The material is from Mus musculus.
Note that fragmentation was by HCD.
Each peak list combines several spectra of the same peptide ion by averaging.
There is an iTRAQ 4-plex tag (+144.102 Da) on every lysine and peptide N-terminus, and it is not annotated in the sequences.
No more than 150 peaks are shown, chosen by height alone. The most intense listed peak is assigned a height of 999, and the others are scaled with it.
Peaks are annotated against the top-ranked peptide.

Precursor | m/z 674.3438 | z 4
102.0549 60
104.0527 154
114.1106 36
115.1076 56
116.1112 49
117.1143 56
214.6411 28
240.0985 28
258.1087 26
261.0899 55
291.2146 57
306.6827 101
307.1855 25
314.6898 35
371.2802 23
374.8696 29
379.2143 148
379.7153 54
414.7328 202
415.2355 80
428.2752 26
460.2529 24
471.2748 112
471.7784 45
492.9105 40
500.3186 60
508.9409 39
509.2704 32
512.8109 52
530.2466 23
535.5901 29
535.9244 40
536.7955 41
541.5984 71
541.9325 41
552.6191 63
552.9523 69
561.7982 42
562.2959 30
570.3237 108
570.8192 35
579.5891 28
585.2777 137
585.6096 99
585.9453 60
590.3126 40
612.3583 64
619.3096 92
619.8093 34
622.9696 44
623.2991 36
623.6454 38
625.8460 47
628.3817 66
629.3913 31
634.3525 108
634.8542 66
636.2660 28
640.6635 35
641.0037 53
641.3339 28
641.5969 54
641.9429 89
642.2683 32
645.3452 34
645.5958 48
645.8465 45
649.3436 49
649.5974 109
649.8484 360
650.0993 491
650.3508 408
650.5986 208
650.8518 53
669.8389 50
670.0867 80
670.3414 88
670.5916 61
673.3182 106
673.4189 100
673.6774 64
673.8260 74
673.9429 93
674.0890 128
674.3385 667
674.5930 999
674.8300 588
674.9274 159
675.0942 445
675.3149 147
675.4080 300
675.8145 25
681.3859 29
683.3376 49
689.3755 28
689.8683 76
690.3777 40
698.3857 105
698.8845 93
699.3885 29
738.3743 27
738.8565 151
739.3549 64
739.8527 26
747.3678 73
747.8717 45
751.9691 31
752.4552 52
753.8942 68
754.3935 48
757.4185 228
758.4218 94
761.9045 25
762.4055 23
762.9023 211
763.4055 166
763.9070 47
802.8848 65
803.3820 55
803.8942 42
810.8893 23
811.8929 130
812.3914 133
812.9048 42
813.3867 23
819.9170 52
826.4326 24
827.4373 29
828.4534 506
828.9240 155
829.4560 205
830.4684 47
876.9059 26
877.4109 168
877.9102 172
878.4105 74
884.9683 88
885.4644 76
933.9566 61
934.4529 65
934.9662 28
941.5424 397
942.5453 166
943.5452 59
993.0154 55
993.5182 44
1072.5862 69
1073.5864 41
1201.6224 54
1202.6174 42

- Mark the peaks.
  102.0549 [Imm-E], 104.0527 [Imm-M], 114.1106 [tag reporter], 115.1076 [tag reporter], 116.1112 [tag reporter], 117.1143 [tag reporter], 214.6411 [y2++], 240.0985 [internal EQ-H2O], 258.1087 [internal EQ], 261.0899 [internal ME], 291.2146 [y1], 306.6827 [y4++], 307.1855 [y4++ M+1], 371.2802 [b2], 374.8696 [y7+++], 428.2752 [y2], 500.3186 [b3], 512.8109 [y7-H3PO4++], 541.5984 [y11+++], 541.9325 [y11+++ M+1], 561.7982 [y7++], 562.2959 [y7++ M+1], 570.3237 [y8-H3PO4++], 570.8192 [y8-H3PO4++ M+1], 585.2777 [y12+++], 585.6096 [y12+++ M+1], 585.9453 [y12+++ M+2], 612.3583 [y4], 619.3096 [y8++], 619.8093 [y8++ M+1], 622.9696 [y13+++], 623.2991 [y13+++ M+1], 628.3817 [b4], 629.3913 [b4 M+1], 634.3525 [y9-H3PO4++], 634.8542 [y9-H3PO4++ M+1], 649.8484 [prec-H3PO4++++], 650.0993 [prec-H3PO4++++ M+1], 650.3508 [prec-H3PO4++++ M+2], 650.5986 [prec-H3PO4++++ M+3], 669.8389 [prec-H2O++++], 670.0867 [prec-NH3++++], 670.3414 [prec-NH3++++ M+1], 670.5916 [prec-NH3++++ M+2], 674.3385 [prec++++], 674.5930 [prec++++ M+1], 681.3859 [y5-H3PO4], 683.3376 [y9++], 698.3857 [y10-H3PO4++], 698.8845 [y10-H3PO4++ M+1], 699.3885 [y10-H3PO4++ M+2], 738.3743 [y10-H2O++], 738.8565 [y10-NH3++], 739.3549 [y10-NH3++ M+1], 739.8527 [y10-NH3++ M+2], 747.3678 [y10++], 747.8717 [y10++ M+1], 757.4185 [b5], 758.4218 [b5 M+1], 762.9023 [y11-H3PO4++], 763.4055 [y11-H3PO4++ M+1], 763.9070 [y11-H3PO4++ M+2], 802.8848 [y11-H2O++], 803.3820 [y11-H2O++ M+1], 803.8942 [y11-H2O++ M+2], 811.8929 [y11++], 812.3914 [y11++ M+1], 812.9048 [y11++ M+2], 828.4534 [b6], 829.4560 [b6 M+1], 830.4684 [b6 M+2], 877.4109 [y12++], 877.9102 [y12++ M+1], 878.4105 [y12++ M+2], 884.9683 [y13-H3PO4++], 885.4644 [y13-H3PO4++ M+1], 933.9566 [y13++], 934.4529 [y13++ M+1], 934.9662 [y13++ M+2], 941.5424 [b7], 942.5453 [b7 M+1], 943.5452 [b7 M+2], 993.0154 [b15-H3PO4++], 993.5182 [b15-H3PO4++ M+1], 1072.5862 [b8], 1073.5864 [b8 M+1], 1201.6224 [b9], 1202.6174 [b9 M+1]

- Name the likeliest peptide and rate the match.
  LLEQEALMEQQDAKS[+79.9663]PSHK, 99%

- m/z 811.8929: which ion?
  m/z 811.8929, ion y11++, the last 11 residues (EQQDAKSPSHK), charge 2+.

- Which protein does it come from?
  Formin-like protein 2 (Fmnl2, A2APV2), residues 1001 to 1019.

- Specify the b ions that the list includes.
  b2, b3, b4, b5, b6, b7, b8 and b9.